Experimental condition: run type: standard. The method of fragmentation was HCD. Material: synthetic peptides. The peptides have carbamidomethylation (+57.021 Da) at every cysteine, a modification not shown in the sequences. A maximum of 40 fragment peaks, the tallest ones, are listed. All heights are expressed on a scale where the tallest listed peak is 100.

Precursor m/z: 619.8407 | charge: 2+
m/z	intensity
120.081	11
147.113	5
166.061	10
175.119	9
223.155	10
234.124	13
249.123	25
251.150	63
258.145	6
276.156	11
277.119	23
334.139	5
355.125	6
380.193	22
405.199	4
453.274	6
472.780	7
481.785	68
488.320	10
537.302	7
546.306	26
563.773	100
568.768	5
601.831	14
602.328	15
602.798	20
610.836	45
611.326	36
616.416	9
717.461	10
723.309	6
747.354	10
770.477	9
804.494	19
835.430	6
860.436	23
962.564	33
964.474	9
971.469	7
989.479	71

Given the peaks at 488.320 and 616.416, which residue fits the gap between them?
The gap equals 128.096 and corresponds to lysine (K), which has a residue mass of 128.095.

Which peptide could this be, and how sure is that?
FEGTSTKTVIR
Certainty: 0.99

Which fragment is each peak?
481.79 y9²⁺; 610.84 p-H2O²⁺; 611.33 p-NH3²⁺; 962.56 y9; 546.31 y10²⁺; 249.12 a2; 277.12 b2; 804.49 y7; 120.08 F immonium; 717.46 y6; 488.32 y4; 175.12 y1; 616.42 y5; 472.78 y9-H2O²⁺; 537.30 y10-H2O²⁺; 453.27 y8²⁺; 334.14 b3

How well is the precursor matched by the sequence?
Expected m/z 619.8406; deviation +0.2 ppm.

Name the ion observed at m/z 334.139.
The peak at m/z 334.139 is the ion b3, which here means the first 3 residues (FEG), charge 1+.

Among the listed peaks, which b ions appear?
b2 and b3.

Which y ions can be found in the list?
y1, y4, y5, y6, y7, y8, y9 and y10.